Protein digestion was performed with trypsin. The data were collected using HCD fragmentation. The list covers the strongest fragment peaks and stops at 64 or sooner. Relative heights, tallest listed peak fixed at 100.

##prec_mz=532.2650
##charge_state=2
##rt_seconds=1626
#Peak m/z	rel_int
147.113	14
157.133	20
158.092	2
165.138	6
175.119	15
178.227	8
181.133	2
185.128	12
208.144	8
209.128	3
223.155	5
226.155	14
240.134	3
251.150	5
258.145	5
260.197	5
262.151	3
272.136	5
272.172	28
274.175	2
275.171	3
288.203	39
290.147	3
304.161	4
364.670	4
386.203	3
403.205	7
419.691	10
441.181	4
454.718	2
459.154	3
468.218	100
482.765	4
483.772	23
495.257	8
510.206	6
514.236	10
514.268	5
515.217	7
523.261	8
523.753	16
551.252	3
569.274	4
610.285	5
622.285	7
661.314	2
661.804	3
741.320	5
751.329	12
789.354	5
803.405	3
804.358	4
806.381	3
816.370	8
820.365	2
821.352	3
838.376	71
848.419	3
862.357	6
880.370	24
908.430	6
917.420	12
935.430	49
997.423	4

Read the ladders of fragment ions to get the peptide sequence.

Precursor: m/z 532.2650; charge: 2+; neutral mass: 1062.515 Da.

Stepping through the y ions from the C-terminus, beginning from water plus a proton (19.018):
y1 147.113: +128.095 = K
y2 275.171: +128.058 = Q
y4 495.257: +220.086 = a gap that could be G + Y
y5 610.285: +115.028 = tentatively D
y6 741.320: +131.035 = M
y7 838.376: +97.056 = P
y8 935.430: +97.054 = P
How far from the last y ion to MH+? 128.09 = K

Series: b; read from: N-terminus; start: a proton (1.007):
b2 226.155: +225.148 = a gap that could be K + P
b(n) 569.274: +343.119 = a gap, left open
b(n) 789.354: +220.080 = a gap that could be G + Y
b(n) 917.420: +128.066 = Q
Subtracting water and the last b ion from MH+: 128.09 = K

Together the steps give KPPM<115.028><220.080>QK, with each open stretch written as its mass.

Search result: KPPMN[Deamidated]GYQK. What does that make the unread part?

N[Deamidated] accounts for the 115.028 gap (calc. 115.027).
GY accounts for the 220.080 gap (calc. 220.085).
Peptide mass: 1062.517 Da (calculated).

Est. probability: 99%
Annotation:
* 147.113 = y1
* 275.171 = y2
* 495.257 = y4
* 610.285 = y5
* 741.320 = y6
* 838.376 = y7
* 419.691 = y7++
* 935.430 = y8
* 468.218 = y8++
* 226.155 = b2
* 569.274 = b5
* 789.354 = b7
* 917.420 = b8
* 258.145 = y2-NH3
* 821.352 = y7-NH3
* 208.144 = b2-H2O
* 209.128 = b2-NH3
* 523.261 = parent-H2O++
* 523.753 = parent-NH3++
* 441.181 = internal-PPMN[Deamidated]